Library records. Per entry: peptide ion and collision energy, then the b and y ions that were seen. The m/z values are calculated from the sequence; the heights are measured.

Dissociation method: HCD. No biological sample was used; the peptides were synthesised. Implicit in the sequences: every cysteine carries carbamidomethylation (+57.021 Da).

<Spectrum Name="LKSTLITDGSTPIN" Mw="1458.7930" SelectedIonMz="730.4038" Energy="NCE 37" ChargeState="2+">
<mz>133.061 242.186 246.145 329.218 343.198 430.266 444.245 543.350 656.434 757.482 872.509 929.530 1016.562 1117.610</mz>
<intensity>668 221 254 59 1000 134 81 289 246 73 88 70 69 145</intensity>
<ion>"y1" "b2" "y2" "b3" "y3" "b4" "y4" "b5" "b6" "b7" "b8" "b9" "b10" "b11"</ion>
</Spectrum>

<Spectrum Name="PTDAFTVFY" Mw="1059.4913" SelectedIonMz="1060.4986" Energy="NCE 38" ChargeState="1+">
<mz>182.081 199.108 314.135 329.150 385.172 532.240 633.288</mz>
<intensity>16 161 1000 46 622 90 26</intensity>
<ion>"y1" "b2" "b3" "y2" "b4" "b5" "b6"</ion>
</Spectrum>

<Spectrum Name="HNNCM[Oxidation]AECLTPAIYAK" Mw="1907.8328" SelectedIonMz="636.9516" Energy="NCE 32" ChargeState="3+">
<mz>147.113 218.150 252.109 263.595 331.697 337.113 372.631 381.213 382.221 437.153 494.297 526.183 624.234 662.387 673.218 744.255 763.435 873.298 876.519 1033.328 1036.550 1146.412</mz>
<intensity>73 61 87 123 320 283 161 368 99 158 179 161 107 1000 412 406 434 352 154 335 280 93</intensity>
<ion>"y1" "y2" "b2" "b4++" "y6++" "b5++" "b6++" "y3" "y7++" "b7++" "y4" "b4" "b10++" "y6" "b5" "b6" "y7" "b7" "y8" "b8" "y9" "b9"</ion>
</Spectrum>

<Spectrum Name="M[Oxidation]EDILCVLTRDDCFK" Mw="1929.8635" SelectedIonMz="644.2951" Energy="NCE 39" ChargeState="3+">
<mz>147.113 277.085 294.181 392.112 454.212 471.211 505.196 527.753 569.239 577.287 657.302 684.266 713.844 770.387 827.900 840.367 941.415 1054.499 1153.567 1313.598 1426.682</mz>
<intensity>839 529 501 664 529 38 85 228 244 283 1000 132 745 200 124 195 525 890 614 592 171</intensity>
<ion>"y1" "b2" "y2" "b3" "y3" "y7++" "b4" "y8++" "y4" "y9++" "y10++" "y5" "y11++" "y12++" "y13++" "y6" "y7" "y8" "y9" "y10" "y11"</ion>
</Spectrum>

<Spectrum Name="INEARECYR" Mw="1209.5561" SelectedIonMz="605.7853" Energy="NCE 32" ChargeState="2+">
<mz>175.119 228.134 338.182 357.177 357.182 392.182 427.701 492.222 498.213 549.243 584.315 627.255 713.358 873.388 1036.452</mz>
<intensity>308 188 65 88 88 28 1000 88 204 132 80 202 114 70 155</intensity>
<ion>"y1" "b2" "y2" "b3" "b6++" "y5++" "y6++" "y7++" "y3" "y8++" "b5" "y4" "b6" "b7" "b8"</ion>
</Spectrum>

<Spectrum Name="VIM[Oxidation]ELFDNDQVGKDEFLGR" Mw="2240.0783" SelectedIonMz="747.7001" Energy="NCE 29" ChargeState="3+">
<mz>175.119 213.160 232.140 345.224 360.195 432.732 461.243 489.238 492.293 510.777 574.807 602.322 621.336 632.320 689.341 736.362 746.855 820.389 864.457 876.931 921.479 941.453 1014.970 1020.547 1071.512 1148.606 1263.633 1377.676 1492.703 1639.771</mz>
<intensity>41 298 93 58 257 6 88 168 92 31 58 34 137 47 246 201 384 1000 44 504 402 576 549 134 26 59 30 37 48 29</intensity>
<ion>"y1" "b2" "y2" "y3" "b3" "y7++" "y8++" "b4" "y4" "y9++" "y10++" "b5" "y5" "y11++" "y12++" "y6" "y13++" "y14++" "y7" "y15++" "y8" "y16++" "y17++" "y9" "y18++" "y10" "y11" "y12" "y13" "y14"</ion>
</Spectrum>

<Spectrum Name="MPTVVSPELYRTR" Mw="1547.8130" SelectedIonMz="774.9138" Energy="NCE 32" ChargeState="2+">
<mz>175.119 229.101 276.167 330.148 429.217 432.268 467.759 511.275 528.285 560.809 595.331 610.343 615.317 660.867 708.415 709.394 837.458 934.510 1021.543 1120.611 1219.679 1273.661 1320.727 1374.709</mz>
<intensity>271 171 86 431 299 20 109 192 210 115 27 155 95 225 204 1000 24 498 587 450 108 20 134 70</intensity>
<ion>"y1" "b2" "y2" "b3" "b4" "y3" "y7++" "y8++" "b5" "y9++" "y4" "y10++" "b6" "y11++" "y5" "y12++" "y6" "y7" "y8" "y9" "y10" "b11" "y11" "b12"</ion>
</Spectrum>

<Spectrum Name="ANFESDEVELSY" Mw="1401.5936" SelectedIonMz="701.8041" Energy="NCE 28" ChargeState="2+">
<mz>182.081 186.087 269.113 333.156 382.197 462.198 549.230 610.308 664.257 793.300 892.368 1021.411 1134.495</mz>
<intensity>751 188 1000 94 104 80 47 23 49 107 179 316 69</intensity>
<ion>"y1" "b2" "y2" "b3" "y3" "b4" "b5" "y5" "b6" "b7" "b8" "b9" "b10"</ion>
</Spectrum>

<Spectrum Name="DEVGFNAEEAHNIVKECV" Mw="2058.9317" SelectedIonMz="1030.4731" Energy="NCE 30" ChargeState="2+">
<mz>245.077 278.117 344.145 401.167 407.159 535.254 548.235 634.323 662.278 664.319 733.315 747.407 756.859 830.393 858.904 861.450 891.918 908.438 971.934 972.960 991.400 998.509 1069.546 1198.589 1199.496 1313.539 1327.631 1398.668 1426.623 1512.711 1525.692</mz>
<intensity>1000 442 284 398 182 892 181 401 60 57 142 87 160 166 509 240 248 319 180 68 73 314 236 168 135 201 127 158 133 120 144</intensity>
<ion>"b2" "y2" "b3" "b4" "y3" "y4" "b5" "y5" "b6" "y11++" "b7" "y6" "y13++" "y14++" "y15++" "y7" "b16++" "y16++" "b17++" "y17++" "b9" "y8" "y9" "y10" "b11" "b12" "y11" "y12" "b13" "y13" "b14"</ion>
</Spectrum>

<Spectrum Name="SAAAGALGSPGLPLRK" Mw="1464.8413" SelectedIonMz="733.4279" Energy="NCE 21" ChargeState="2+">
<mz>147.113 230.114 301.151 358.172 429.209 513.351 542.293 583.356 599.315 618.875 654.393 660.375 686.347 780.509 867.541 924.562 953.505 1037.647 1108.684 1165.705</mz>
<intensity>629 174 150 133 333 610 360 156 137 362 344 126 477 638 215 1000 276 259 150 296</intensity>
<ion>"y1" "b3" "b4" "b5" "b6" "y4" "b7" "y12++" "b8" "y13++" "y14++" "b15++" "b9" "y7" "y8" "y9" "b12" "y10" "y11" "y12"</ion>
</Spectrum>

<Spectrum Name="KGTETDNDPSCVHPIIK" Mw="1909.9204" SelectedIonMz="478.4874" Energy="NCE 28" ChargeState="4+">
<mz>147.113 186.124 187.144 235.670 260.197 287.171 350.864 389.206 416.214 427.220 431.183 433.749 470.334 477.266 499.245 517.262 525.792 583.305 607.393 632.289 640.327 706.461 746.332 748.364 861.358 866.492 953.524 1050.576</mz>
<intensity>78 21 10 27 59 22 349 16 156 17 81 62 149 259 103 88 1000 115 68 254 38 38 156 18 96 46 56 16</intensity>
<ion>"y1" "b2" "y3++" "y4++" "y2" "b3" "y9+++" "y10+++" "b4" "y11+++" "b8++" "y7++" "y4" "y8++" "y13+++" "b5" "y9++" "y10++" "y5" "b6" "y11++" "y6" "b7" "y13++" "b8" "y7" "y8" "y9"</ion>
</Spectrum>